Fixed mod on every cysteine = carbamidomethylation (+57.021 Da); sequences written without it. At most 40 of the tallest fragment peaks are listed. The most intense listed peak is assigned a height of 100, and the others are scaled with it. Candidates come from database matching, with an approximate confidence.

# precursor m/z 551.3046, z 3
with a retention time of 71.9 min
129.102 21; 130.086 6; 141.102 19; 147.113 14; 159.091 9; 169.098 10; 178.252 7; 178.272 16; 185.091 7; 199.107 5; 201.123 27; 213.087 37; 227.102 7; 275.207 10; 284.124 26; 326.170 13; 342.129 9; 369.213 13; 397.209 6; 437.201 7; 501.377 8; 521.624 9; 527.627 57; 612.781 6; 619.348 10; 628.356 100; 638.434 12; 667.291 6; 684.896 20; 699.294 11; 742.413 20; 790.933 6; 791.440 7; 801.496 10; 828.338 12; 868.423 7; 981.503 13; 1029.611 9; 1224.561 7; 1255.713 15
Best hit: APDLPEDLYHLIKK, 0.99
PTMs: none | Elemental formula: C77H122N18O22 | Monoisotopic mass: 1650.8981 Da | Mass error: -3.7 ppm | Intensity explained: 79% | Backbone bonds with an ion: 10 of 13 | Protein: Small ribosomal subunit protein uS15 (Rps13, P62301) | Precursor neutral mass: 1650.892 Da
Matched peaks: [(628.356, "y10++"), (527.627, "y13+++"), (213.087, "internal-PD"), (284.124, "b3"), (129.102, "y1-H2O"), (684.896, "y11++"), (742.413, "y12++"), (141.102, "a2"), (1255.713, "y10"), (147.113, "y1"), (326.170, "internal-PDL"), (369.213, "a4"), (638.434, "y5"), (619.348, "y10-H2O++"), (169.098, "b2"), (275.207, "y2"), (801.496, "y6"), (1029.611, "y8"), (342.129, "internal-PED"), (501.377, "y4"), (185.091, "internal-PD-CO"), (791.440, "y13++ 13C"), (227.102, "internal-PE"), (130.086, "y1-NH3"), (397.209, "b4"), (667.291, "internal-PDLPED"), (790.933, "y13++"), (199.107, "internal-PE-CO")]

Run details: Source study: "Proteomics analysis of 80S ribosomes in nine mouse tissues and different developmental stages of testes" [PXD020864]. The specimen is from Mus musculus. The sample: material: kidney; time: adult; extract: 80S ribosome (monosome) proteins. The digesting enzyme was trypsin. Mass spectrometer Orbitrap Fusion Lumos, fragmentation HCD.